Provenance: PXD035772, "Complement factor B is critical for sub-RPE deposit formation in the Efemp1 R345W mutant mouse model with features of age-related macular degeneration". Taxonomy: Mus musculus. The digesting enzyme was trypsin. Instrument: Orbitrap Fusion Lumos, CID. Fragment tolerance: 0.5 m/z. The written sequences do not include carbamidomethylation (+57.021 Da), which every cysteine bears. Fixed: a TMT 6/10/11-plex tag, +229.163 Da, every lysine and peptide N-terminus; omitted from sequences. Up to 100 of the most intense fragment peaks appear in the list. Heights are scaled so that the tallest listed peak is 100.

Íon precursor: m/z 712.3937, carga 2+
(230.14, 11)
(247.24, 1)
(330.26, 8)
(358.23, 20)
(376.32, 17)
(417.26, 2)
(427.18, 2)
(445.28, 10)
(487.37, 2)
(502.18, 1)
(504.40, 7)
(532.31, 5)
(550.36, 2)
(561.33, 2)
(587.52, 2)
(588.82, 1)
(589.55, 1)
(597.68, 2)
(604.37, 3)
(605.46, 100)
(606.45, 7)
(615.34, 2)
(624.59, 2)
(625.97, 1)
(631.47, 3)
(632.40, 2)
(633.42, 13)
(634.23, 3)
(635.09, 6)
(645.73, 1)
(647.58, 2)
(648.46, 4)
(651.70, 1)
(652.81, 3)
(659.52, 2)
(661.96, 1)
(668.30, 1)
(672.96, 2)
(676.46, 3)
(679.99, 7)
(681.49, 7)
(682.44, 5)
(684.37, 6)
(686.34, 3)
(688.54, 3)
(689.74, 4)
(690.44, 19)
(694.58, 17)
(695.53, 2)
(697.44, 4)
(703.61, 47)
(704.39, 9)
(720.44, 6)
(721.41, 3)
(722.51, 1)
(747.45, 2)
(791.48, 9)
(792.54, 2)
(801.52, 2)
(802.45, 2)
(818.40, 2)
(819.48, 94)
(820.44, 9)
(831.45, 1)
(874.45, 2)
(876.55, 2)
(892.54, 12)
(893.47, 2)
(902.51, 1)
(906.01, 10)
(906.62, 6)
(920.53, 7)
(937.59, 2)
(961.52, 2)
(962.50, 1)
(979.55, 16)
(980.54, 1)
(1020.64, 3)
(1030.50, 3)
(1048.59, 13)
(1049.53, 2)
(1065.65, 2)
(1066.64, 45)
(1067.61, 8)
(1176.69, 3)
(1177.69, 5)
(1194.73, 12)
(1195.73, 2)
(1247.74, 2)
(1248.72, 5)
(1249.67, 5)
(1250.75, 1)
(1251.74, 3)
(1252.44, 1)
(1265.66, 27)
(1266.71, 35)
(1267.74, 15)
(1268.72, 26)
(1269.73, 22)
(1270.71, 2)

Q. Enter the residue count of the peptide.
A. 9 residues in total.

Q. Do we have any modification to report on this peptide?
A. Negative.

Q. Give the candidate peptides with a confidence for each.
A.
#1 QSSTADTQK (confidence 99%)

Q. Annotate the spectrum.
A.
- a1, 330.26
- b1, 358.23
- y1, 376.32
- a2, 417.26
- b2, 445.28
- y2-NH3, 487.37
- b3, 532.31
- y3, 605.46
- y3+i, 606.45
- b4-H2O, 615.34
- b4, 633.42
- b4+i, 634.23
- a5, 676.46
- b5-H2O, 686.34
- parent-H2O(2+), 703.61
- y4, 720.44
- y4+i, 721.41
- y5, 791.48
- y5+i, 792.54
- b6-H2O, 801.52
- b6, 819.48
- b6+i, 820.44
- y6-H2O, 874.45
- y6, 892.54
- y6+i, 893.47
- b7, 920.53
- y7-H2O, 961.52
- y7, 979.55
- y7+i, 980.54
- a8, 1020.64
- b8-H2O, 1030.50
- b8, 1048.59
- y8, 1066.64
- y8+i, 1067.61

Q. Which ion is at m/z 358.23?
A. m/z 358.23 is labelled b1, which refers to the first residue (Q), charge 1+.

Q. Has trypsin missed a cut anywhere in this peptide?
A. None were missed.

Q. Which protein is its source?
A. Nuclear mitotic apparatus protein 1 (Numa1, E9Q7G0), residues 2007 to 2015.

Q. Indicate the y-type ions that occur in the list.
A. y1, y3, y4, y5, y6, y7 and y8.